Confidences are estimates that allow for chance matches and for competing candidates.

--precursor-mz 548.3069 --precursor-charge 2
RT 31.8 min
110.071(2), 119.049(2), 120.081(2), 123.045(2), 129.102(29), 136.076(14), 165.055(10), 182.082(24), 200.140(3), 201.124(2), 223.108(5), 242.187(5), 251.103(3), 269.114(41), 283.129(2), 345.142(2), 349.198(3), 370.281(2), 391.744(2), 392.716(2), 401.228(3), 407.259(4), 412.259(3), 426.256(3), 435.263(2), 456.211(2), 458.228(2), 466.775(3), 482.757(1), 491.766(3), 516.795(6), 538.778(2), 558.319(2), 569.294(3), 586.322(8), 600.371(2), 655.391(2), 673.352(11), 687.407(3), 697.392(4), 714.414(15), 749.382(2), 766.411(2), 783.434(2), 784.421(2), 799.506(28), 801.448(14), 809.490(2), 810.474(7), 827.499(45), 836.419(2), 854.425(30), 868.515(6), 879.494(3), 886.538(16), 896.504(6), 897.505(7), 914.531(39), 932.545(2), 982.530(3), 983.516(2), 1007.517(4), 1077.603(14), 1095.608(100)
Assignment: LKKTENISY
Match probability: 99%
Monoisotopic mass: 1094.5972 Da
Precursor error: +1.9 ppm
Intensity explained: 70%
Organism: Homo sapiens
Order not shown by the fragments: T4-E5
Ion assignments: 136.076 = immonium Y, 182.082 = y1, 201.124 = internal-IS, 242.187 = b2, 251.103 = y2-H2O, 269.114 = y2, 345.142 = internal-TEN, 349.198 = b6-NH3^2, 370.281 = b3, 458.228 = internal-TENI, 482.757 = y8-H2O^2, 491.766 = y8^2, 600.371 = b5, 697.392 = b6-NH3, 714.414 = b6, 799.506 = a7, 809.490 = b7-H2O, 810.474 = b7-NH3, 827.499 = b7, 836.419 = y7-H2O, 854.425 = y7, 886.538 = a8, 897.505 = b8-NH3, 914.531 = b8, 982.530 = y8, 1095.608 = precursor

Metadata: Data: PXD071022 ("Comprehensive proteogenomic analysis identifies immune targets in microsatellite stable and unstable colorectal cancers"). The sample was obtained from Homo sapiens. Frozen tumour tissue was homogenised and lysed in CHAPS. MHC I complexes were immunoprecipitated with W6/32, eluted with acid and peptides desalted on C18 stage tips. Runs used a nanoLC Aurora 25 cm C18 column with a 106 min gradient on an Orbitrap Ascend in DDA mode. Sample conditions: material: primary tumor tissue (colon); clinical group: colorectal adenocarcinoma; extract: HLA class I peptides (W6/32 immunoprecipitation). Protease: none. Data acquired on Orbitrap Ascend.